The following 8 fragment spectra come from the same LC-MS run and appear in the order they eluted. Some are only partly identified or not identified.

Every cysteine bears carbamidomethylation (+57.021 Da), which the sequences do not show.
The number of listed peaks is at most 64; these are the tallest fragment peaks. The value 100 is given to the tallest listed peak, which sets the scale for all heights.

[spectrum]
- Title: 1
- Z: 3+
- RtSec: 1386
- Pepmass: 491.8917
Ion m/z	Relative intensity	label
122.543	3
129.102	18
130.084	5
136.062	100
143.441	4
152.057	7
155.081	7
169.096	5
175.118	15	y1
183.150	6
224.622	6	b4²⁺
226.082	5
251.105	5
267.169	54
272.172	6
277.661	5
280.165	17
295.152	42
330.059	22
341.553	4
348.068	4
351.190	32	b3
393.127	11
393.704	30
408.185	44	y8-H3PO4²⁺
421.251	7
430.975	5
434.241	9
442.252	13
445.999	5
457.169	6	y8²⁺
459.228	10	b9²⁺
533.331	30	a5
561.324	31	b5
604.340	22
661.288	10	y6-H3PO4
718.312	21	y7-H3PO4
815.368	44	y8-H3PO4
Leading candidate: GRHPLPGSDS[Phospho]QSR [50%]; else GRHPLPGSDSQS[Phospho]R [25%]; else GRHPLPGS[Phospho]DSQSR [20%]
Protein: Cell division cycle-associated protein 7 (CDCA7, Q9BWT1) | Taxon: Homo sapiens

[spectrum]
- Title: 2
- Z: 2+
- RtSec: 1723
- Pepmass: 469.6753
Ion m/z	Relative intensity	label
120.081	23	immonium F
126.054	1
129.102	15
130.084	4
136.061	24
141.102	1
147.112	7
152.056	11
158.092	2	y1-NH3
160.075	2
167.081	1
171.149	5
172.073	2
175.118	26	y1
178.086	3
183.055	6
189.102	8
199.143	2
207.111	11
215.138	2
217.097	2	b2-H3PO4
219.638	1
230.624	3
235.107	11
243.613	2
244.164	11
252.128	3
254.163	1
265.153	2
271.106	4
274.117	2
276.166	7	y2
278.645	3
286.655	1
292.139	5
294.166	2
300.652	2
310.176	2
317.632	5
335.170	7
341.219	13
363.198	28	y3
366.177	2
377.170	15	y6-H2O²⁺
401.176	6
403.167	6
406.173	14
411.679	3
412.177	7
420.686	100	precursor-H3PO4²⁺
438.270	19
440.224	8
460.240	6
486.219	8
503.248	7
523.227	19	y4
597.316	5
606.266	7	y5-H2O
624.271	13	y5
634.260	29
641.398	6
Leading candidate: S[Phospho]FTCSTR [75%]; else SFT[Phospho]CSTR [25%]
Protein: Sentrin-specific protease 1 (SENP1, Q9P0U3) | Taxon: Homo sapiens

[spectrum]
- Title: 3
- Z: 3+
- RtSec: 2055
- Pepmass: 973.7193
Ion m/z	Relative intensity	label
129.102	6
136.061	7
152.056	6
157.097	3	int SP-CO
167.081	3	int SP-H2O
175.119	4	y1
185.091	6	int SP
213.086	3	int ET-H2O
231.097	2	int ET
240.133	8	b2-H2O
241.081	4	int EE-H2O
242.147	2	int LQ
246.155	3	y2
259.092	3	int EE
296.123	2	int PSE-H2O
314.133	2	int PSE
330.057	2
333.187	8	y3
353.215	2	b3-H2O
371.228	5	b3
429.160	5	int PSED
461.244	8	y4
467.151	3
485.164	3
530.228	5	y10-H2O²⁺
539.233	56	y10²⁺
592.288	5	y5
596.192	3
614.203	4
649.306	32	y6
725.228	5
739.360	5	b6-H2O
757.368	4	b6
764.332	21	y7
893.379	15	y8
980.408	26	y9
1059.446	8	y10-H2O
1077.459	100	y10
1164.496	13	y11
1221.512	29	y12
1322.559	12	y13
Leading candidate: EKLQEEGGGS[Phospho]DEEETGSPSEDGMQSAR [98%]
Monoisotopic mass: 2918.1397 Da | Error: -1.2 ppm | Backbone bonds with an ion: 15 of 26 | Protein: Periodic tryptophan protein 1 homolog (PWP1, Q13610) | Taxon: Homo sapiens | Order not shown by the fragments: E1-L3, Q4-E6, G7-E14

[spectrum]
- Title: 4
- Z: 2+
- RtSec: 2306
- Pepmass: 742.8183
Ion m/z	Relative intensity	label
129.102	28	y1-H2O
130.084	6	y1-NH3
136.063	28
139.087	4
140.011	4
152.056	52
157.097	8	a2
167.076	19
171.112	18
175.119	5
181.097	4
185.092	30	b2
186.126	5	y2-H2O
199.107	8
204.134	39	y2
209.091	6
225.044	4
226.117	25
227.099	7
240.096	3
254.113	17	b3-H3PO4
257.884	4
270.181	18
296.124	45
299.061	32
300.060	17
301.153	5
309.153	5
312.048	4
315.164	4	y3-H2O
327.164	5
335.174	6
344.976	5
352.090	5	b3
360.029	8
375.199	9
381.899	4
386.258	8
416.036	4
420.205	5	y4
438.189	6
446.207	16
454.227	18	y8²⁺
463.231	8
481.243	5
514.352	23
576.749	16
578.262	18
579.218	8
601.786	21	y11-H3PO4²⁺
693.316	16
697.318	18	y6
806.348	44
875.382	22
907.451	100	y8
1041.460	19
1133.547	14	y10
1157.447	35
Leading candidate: SPS[Phospho]PEPIYNSEGK [98%]
Monoisotopic mass: 1483.6232 Da | Error: -0.8 ppm | Backbone bonds with an ion: 6 of 12 | Protein: Splicing factor 1 (SF1, Q15637) | Taxon: Homo sapiens | Order not shown by the fragments: S1-P2, P4-E5, P6-I7, Y8-N9, S10-E11, G12-K13

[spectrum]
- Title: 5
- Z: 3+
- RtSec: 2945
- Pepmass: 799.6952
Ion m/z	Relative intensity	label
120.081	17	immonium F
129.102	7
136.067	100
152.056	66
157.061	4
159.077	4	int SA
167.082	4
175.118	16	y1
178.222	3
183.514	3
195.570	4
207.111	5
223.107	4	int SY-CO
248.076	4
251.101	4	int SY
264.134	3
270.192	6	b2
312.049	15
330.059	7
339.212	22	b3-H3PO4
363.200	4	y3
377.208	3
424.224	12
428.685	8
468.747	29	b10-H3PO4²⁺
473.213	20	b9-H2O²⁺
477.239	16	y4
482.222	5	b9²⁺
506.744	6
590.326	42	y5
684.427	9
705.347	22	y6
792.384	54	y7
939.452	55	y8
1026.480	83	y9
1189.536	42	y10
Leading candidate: RLS[Phospho]PPSSSAASSYSFSDLNSTR [75%]; else RLSPPSS[Phospho]SAASSYSFSDLNSTR [5%]; else RLSPPS[Phospho]SSAASSYSFSDLNSTR [5%]; else RLSPPSSS[Phospho]AASSYSFSDLNSTR [5%]
Protein: Emerin (EMD, P50402) | Taxon: Homo sapiens

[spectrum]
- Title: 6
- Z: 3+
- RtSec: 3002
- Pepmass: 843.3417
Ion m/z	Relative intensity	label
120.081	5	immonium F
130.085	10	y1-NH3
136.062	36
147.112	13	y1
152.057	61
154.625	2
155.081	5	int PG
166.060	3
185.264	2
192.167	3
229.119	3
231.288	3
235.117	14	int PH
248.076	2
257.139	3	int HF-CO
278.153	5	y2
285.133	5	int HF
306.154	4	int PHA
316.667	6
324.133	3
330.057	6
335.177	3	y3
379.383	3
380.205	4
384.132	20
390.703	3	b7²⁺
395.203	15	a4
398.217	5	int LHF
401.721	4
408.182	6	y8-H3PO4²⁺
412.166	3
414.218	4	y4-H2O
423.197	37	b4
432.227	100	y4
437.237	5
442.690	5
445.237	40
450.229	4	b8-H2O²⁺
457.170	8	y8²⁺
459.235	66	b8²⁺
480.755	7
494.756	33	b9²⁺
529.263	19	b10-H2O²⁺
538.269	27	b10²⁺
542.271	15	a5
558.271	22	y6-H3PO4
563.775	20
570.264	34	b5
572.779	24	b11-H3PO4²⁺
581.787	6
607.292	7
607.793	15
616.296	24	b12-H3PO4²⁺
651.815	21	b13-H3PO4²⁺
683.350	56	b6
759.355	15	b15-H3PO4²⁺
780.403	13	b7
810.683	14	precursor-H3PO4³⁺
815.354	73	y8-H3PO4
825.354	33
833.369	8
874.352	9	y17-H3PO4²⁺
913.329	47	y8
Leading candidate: DGLHFLPHASS[Phospho]SAQSPCGS[Phospho]PGMK [40%]; else DGLHFLPHAS[Phospho]SSAQSPCGS[Phospho]PGMK [35%]; else DGLHFLPHASSS[Phospho]AQSPCGS[Phospho]PGMK [15%]; else DGLHFLPHASSSAQS[Phospho]PCGS[Phospho]PGMK [5%]
Protein: Girdin (CCDC88A, Q3V6T2) | Taxon: Homo sapiens

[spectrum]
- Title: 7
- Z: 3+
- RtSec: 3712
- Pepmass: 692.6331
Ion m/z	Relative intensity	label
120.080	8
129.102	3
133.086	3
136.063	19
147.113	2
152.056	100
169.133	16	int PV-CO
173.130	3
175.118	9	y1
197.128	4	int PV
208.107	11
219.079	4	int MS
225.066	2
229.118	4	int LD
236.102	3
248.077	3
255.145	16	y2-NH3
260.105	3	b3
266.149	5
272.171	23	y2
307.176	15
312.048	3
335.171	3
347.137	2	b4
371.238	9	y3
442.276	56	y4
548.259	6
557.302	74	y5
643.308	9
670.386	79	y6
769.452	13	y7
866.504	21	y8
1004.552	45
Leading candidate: AGMSSNQS[Phospho]ISS[Phospho]PVLDAVPR [30%]; else AGMSSNQSIS[Phospho]S[Phospho]PVLDAVPR [25%]; else AGMSS[Phospho]NQSISS[Phospho]PVLDAVPR [20%]; else AGMSS[Phospho]NQSIS[Phospho]SPVLDAVPR [10%]

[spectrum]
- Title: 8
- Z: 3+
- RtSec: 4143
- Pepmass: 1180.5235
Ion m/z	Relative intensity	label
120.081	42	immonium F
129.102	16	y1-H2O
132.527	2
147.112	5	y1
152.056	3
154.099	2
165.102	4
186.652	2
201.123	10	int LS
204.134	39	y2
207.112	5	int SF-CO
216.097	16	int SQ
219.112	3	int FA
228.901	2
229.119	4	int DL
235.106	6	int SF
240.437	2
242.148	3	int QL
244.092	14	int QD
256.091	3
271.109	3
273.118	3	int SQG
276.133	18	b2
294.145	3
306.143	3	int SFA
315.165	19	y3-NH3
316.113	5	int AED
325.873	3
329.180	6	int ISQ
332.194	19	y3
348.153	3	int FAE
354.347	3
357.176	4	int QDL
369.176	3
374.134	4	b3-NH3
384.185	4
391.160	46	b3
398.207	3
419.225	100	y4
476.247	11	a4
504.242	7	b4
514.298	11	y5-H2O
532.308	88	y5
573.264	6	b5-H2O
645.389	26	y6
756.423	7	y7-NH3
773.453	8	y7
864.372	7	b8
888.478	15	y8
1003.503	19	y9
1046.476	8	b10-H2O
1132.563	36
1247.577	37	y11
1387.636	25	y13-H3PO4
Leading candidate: FQDLSEGSSISQLSFAEDIS[Phospho]ADEDDQILSQGK [85%]
Monoisotopic mass: 3538.5512 Da | Error: -0.7 ppm | Backbone bonds with an ion: 14 of 31 | Protein: Ribosomal RNA processing protein 1 homolog B (RRP1B, Q14684) | Taxon: Homo sapiens | Order not shown by the fragments: F1-Q2, S5-S8, S9-A21, D22-E23

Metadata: The biological source of the sample is Homo sapiens. Recorded for this sample: material: cancer cell line. The peptides result from digestion with trypsin. For these measurements the instrument was Q Exactive Plus.